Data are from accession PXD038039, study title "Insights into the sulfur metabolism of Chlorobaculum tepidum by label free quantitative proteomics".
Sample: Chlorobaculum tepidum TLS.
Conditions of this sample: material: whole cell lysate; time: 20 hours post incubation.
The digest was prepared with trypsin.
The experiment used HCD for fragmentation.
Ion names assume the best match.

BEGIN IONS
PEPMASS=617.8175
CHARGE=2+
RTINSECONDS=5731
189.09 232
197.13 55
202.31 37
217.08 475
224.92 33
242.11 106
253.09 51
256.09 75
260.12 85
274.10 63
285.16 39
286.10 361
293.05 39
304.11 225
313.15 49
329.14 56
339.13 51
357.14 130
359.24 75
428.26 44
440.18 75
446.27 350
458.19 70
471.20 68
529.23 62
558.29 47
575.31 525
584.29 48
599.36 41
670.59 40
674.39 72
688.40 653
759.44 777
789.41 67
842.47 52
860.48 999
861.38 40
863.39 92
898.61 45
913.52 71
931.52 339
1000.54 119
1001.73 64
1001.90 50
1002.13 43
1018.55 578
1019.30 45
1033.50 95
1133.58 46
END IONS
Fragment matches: 860.48 = y(8); 759.44 = y(7); 688.40 = y(6); 1018.55 = y(10); 575.31 = y(5); 217.08 = b(2); 286.10 = b(3)-H2O; 446.27 = y(4); 931.52 = y(9); 189.09 = a(2); 304.11 = b(3); 357.14 = b(4)-H2O; 1000.54 = y(10)-H2O; 242.11 = internal-SAT-H2O; 260.12 = internal-SAT; 359.24 = y(3); 256.09 = internal-DSA-H2O; 458.19 = b(5)-H2O; 274.10 = internal-DSA; 529.23 = b(6)-H2O; 842.47 = y(8)-H2O; 558.29 = y(5)-NH3; 1133.58 = y(11); 428.26 = y(4)-H2O
Hits: {"TDSATALESALR": "99%"}
PTMs: none
Formula: C50H87N15O21
Monoisotopic mass: 1233.6201 Da
Precursor mass error: +0.3 ppm
Bonds covered: 9 of 11
From protein: 2,3,4,5-tetrahydropyridine-2,6-dicarboxylate N-succinyltransferase (dapD, Q8KAA7)
Species: Chlorobaculum tepidum
Observed mass: 1233.620 Da
Residues whose order the peaks leave open: A10-R12